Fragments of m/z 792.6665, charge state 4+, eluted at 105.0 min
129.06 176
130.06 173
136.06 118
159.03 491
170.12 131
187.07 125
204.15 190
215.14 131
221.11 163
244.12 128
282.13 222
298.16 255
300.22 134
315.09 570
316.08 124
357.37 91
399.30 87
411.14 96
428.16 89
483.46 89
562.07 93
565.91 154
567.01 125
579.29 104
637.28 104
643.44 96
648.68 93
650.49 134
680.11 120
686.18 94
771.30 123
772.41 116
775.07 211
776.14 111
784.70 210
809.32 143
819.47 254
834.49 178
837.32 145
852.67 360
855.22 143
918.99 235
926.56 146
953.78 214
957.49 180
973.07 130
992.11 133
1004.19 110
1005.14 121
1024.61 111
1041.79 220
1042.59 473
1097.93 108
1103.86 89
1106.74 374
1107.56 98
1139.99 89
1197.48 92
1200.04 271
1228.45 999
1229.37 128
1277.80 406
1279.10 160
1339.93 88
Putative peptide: WQVSIVGWEGLDILDRSSELIHSGELTK
P(correct): 90%
Explained intensity: 36%
Bonds covered: 9 of 27
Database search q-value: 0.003
Residues whose order the peaks leave open: W1-Q2, S4-I5, E9-L11, D12-I21, H22-G24, E25-K28
Fragment assignments:
129.06: y1-H2O
159.03: imm W
298.16: b2-NH3
315.09: b2
771.30: y7
918.99: y25+++
957.49: y17++
1106.74: y20++
1200.04: y21++
1228.45: y22++
1277.80: y23++
1339.93: b24++

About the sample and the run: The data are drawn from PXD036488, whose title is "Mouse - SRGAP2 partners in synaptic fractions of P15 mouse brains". The sample is from Mus musculus. The proteins were cleaved with trypsin. The instrument in this experiment was Orbitrap Fusion; ions were fragmented by HCD. Fragment m/z values are accurate only to about 0.5.